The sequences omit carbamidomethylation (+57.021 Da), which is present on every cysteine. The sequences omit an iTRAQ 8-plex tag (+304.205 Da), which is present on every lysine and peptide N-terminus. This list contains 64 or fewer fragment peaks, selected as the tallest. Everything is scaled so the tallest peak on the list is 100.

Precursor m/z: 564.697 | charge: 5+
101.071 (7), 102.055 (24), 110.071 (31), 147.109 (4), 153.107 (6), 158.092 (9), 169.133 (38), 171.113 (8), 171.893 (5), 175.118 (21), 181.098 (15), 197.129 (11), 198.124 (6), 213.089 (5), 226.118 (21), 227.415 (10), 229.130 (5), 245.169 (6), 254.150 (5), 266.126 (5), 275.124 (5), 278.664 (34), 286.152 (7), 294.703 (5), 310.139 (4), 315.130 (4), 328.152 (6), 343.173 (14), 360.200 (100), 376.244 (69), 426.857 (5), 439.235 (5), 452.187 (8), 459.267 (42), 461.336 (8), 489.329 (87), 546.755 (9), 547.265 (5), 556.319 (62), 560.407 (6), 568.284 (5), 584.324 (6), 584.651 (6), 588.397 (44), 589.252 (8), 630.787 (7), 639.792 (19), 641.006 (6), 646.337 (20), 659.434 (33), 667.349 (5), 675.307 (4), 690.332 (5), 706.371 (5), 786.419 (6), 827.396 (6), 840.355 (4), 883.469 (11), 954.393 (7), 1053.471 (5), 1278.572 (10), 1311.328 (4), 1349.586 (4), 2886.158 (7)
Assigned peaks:
101.071  Q immonium
102.055  E immonium
110.071  H immonium
158.092  y1-NH3
169.133  int PV-CO
171.113  int VA
175.118  y1
197.129  int PV
198.124  int PQ-CO
213.089  int DP
226.118  int PQ
229.130  y2-NH3
254.150  int PVG
266.126  int HQ
275.124  int HH
278.664  y6²⁺
286.152  y3-NH3
315.130  int QAD
343.173  y4-NH3
360.200  y4
376.244  b1
452.187  int HQAD
459.267  y5
461.336  a2
489.329  b2
556.319  y6
560.407  a3
584.324  b13³⁺
588.397  b3
646.337  b15³⁺
659.434  b4
667.349  y7-H2O
690.332  int PQVNNH
786.419  y8
883.469  y9
Best hit: ALVAPQVNNHHHQADPTEPVGGAR [fairly high]
Monoisotopic mass: 2818.4530 Da
Bond coverage: 11 of 23
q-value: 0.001
Taxon: Capra hircus
Measured neutral mass: 2818.449 Da
Residues the ladder does not order: P5-Q13, A14-D15, T17-E18, G21-A23

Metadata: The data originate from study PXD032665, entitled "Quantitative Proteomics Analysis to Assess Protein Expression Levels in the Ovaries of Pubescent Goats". The biological material was derived from Capra hircus. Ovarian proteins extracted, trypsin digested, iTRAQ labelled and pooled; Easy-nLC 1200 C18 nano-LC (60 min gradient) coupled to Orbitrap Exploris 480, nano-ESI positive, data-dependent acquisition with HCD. Sample conditions: strain: Anhui white goat; material: ovary; itraq mix: prepubertal and pubertal ovaries. Enzyme: trypsin.